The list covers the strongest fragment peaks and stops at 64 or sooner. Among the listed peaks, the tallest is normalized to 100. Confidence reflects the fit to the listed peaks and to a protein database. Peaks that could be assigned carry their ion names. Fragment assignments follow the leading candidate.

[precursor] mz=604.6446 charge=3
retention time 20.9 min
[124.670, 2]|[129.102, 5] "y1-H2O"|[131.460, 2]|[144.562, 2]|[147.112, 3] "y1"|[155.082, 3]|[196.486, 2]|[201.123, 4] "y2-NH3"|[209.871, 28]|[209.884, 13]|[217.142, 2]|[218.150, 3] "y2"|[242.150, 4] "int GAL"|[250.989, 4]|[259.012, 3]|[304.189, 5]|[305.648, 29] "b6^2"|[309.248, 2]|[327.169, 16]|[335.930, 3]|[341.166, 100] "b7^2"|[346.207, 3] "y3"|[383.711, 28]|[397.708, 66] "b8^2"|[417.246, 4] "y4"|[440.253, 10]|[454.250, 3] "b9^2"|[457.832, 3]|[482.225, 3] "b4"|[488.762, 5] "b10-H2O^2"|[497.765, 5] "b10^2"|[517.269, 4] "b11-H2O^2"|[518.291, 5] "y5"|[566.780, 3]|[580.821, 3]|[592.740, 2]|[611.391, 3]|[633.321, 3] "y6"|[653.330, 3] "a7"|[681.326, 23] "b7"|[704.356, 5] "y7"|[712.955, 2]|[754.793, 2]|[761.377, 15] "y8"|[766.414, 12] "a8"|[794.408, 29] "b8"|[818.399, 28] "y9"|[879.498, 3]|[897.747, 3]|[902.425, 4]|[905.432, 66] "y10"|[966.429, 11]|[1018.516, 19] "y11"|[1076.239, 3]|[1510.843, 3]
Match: RMGHAGALISGGADTAQAK (high)
Mass error: +0.6 ppm
Bond coverage: 14 of 18
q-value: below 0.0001
From protein: Succinate--CoA ligase [ADP-forming] subunit alpha (sucD, Q0KE74)
Observed mass: 1810.912 Da
Residues whose order the peaks leave open: R1-H4, A5-G6

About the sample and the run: Sample source (organism): Cupriavidus necator H16. The study asks how the chemolithoautotroph Cupriavidus necator H16 allocates its proteome across growth conditions. Cells were grown in chemostats limited by fructose, formate, succinate or ammonium, with the dilution (growth) rate raised stepwise from 0.05 to 0.25 per hour. Steady-state proteomes were quantified label-free and used to constrain a resource balance analysis model. Experimental condition: strain: H16 (DSM 428); genome: GCA_000009285.2; material: whole cells; setting: chemostat steady state; medium: minimal medium, ammonium limitation (fructose carbon source); dilution rate: 0.20 per hour. The digestion used trypsin. MS instrument: Q Exactive HF | fragmentation: HCD.